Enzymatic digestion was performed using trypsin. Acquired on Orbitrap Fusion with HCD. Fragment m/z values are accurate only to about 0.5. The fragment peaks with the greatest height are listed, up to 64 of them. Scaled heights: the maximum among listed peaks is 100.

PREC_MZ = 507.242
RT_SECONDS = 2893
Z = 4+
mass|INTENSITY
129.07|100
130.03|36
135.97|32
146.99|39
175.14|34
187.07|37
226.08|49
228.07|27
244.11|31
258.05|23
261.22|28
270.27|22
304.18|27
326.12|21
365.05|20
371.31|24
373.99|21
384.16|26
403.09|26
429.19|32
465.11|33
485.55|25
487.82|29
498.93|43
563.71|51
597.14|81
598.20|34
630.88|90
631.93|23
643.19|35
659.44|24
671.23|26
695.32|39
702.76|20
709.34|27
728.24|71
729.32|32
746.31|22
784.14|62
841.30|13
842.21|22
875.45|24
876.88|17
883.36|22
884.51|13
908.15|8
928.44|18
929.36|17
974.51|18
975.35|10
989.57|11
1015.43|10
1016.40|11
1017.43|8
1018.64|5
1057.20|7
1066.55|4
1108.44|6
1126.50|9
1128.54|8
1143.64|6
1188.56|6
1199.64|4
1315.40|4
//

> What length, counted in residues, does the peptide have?
The peptide is 18 residues long.

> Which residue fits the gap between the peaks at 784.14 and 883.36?
Observed difference: 99.22. Matching residue: valine (V). Residue mass: 99.07.

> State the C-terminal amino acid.
The residue is arginine (R).

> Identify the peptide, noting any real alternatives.
LTDHMDAVQSSIMGHVER
ID confidence: 99%

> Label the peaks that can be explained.
175.14: y1; 187.07: a2; 304.18: y2; 403.09: y3; 597.14: y5; 728.24: y6; 729.32: y6 iso1; 784.14: b7; 841.30: y7; 883.36: b8; 884.51: b8 iso1; 928.44: y8; 1015.43: y9; 1126.50: y10-NH3; 1143.64: y10